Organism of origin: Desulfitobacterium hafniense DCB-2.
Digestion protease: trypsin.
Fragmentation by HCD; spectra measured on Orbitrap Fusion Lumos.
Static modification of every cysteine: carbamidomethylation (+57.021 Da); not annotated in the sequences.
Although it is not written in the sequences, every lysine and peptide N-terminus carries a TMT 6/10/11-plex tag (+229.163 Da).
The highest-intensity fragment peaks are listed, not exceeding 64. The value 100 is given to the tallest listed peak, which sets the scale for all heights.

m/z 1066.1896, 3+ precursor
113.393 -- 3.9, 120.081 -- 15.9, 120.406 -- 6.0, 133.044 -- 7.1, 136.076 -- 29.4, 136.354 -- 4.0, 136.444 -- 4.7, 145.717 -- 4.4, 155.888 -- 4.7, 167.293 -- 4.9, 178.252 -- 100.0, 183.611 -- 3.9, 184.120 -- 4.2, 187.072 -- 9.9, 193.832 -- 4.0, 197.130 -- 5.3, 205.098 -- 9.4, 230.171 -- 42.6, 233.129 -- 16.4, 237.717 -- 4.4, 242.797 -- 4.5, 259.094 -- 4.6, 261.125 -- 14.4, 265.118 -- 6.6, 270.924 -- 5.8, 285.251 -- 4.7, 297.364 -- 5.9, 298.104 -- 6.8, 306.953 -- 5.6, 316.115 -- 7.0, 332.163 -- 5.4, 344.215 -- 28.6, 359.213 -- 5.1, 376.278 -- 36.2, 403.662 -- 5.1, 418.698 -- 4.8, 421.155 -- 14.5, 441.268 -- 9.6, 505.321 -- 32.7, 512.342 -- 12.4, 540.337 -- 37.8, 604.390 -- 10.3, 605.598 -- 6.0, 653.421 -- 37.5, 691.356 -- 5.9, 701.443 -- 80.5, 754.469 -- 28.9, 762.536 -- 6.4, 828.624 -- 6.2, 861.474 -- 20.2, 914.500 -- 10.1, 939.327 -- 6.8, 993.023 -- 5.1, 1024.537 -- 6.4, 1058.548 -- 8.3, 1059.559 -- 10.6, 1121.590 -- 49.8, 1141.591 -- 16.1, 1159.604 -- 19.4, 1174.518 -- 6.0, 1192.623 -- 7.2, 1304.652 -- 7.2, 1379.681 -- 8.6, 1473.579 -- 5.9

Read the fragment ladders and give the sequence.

Taking the precursor at m/z 1066.1896 with its charge of 3+, we get a neutral mass of 3195.547 Da.

Take water plus a proton (19.018) as the start and read the y series from the C-terminus:
y1 376.278: +357.260 = K(+229.16)
y2 505.321: +129.043 = E
y3 604.390: +99.069 = V
y4 701.443: +97.053 = P
y5 861.474: +160.031 = C(+57.02)
y6 1024.537: +163.063 = Y
y7 1121.590: +97.053 = P
y8 1192.623: +71.033 = A
From the end of the y ladder to the whole peptide (MH+): 2003.93 = residues not identified by this step

b ions: N-terminus first, starting mass one proton (1.007):
b1 344.215: +343.208 = N with the terminal +229.16
b2 441.268: +97.053 = P
b3 540.337: +99.069 = V
b4 653.421: +113.084 = L/I
b5 754.469: +101.048 = T
b6 914.500: +160.031 = C(+57.02)
b8 1058.548: +144.048 = a mass that would fit G + S
b9 1159.604: +101.056 = T
b11 1379.681: +220.077 = a mass that would fit G + Y

Joining the ladders at b 1379.681 and y 1192.623: 625.26 = residues not identified by this step

Combined: NPVLTC[gap 144.048]T[gap 220.077][gap 625.26]APYCPVEK. These steps give only the mass of each gap. L stands for leucine or isoleucine, which have the same mass.

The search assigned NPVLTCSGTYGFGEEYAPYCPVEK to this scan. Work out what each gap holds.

144.048 = SG (calculated 144.053)
220.077 = YG (calculated 220.085)
625.26 = FGEEY (calculated 625.238)
Whole peptide: calculated 3195.530 Da, measured 3195.547.

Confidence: 99%
What each peak is: 376.278 = y1, 505.321 = y2, 604.390 = y3, 701.443 = y4, 861.474 = y5, 1024.537 = y6, 1121.590 = y7, 1192.623 = y8, 344.215 = b1, 441.268 = b2, 540.337 = b3, 653.421 = b4, 754.469 = b5, 914.500 = b6, 1058.548 = b8, 1159.604 = b9, 1379.681 = b11, 1141.591 = b9-H2O, 1304.652 = b10-H2O, 512.342 = a3, 187.072 = int(GE), 197.130 = int(PV), 205.098 = int(GF), 233.129 = int(PY-CO), 259.094 = int(EE), 261.125 = int(PY), 265.118 = int(TY), 298.104 = int(GEE-H2O), 316.115 = int(GEE), 332.163 = int(YAP), 421.155 = int(PYC), 120.081 = imm(F), 133.044 = imm(C(cam)), 136.076 = imm(Y), 230.171 = cleaved tag, 1059.559 = b8 isotope